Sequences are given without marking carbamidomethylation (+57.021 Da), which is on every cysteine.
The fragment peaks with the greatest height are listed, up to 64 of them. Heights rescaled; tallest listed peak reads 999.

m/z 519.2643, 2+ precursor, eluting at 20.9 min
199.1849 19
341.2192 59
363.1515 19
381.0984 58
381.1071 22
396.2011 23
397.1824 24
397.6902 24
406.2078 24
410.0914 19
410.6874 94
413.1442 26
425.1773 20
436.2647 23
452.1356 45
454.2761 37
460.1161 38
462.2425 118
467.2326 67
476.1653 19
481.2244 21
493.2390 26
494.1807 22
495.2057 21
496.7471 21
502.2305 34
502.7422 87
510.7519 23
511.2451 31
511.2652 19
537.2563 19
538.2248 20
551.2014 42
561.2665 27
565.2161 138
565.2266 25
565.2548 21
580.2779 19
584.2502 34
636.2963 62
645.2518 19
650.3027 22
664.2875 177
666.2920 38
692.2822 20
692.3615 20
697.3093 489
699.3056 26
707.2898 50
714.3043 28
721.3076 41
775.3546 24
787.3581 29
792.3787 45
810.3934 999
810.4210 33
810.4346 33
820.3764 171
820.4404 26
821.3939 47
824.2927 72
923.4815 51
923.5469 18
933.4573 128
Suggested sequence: NILY[Phospho]HAVK [65%]; or NIIY[Phospho]HAVK [35%]
Leucine and isoleucine cannot be told apart here.
Measured neutral mass: 1036.514 Da
Labelled peaks, taking the likeliest candidate: 810.3934: y6+; 697.3093: y5+; 565.2161: LY[Phospho]HA internal; 462.2425: y7++; 341.2192: b3+; 381.0984: Y[Phospho]H internal; 923.4815: y7+; 452.1356: Y[Phospho]HA internal; 551.2014: Y[Phospho]HAV internal; 721.3076: b5+; 454.2761: y4+; 584.2502: b4+; 397.1824: y6-NH3++; 436.2647: y4-H2O+; 510.7519: precursor-NH3++; 494.1807: LY[Phospho]H internal

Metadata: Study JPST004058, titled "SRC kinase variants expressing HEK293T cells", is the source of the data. The biological material was derived from Homo sapiens. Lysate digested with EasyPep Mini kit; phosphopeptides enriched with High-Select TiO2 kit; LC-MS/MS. Proteolytic enzyme: trypsin.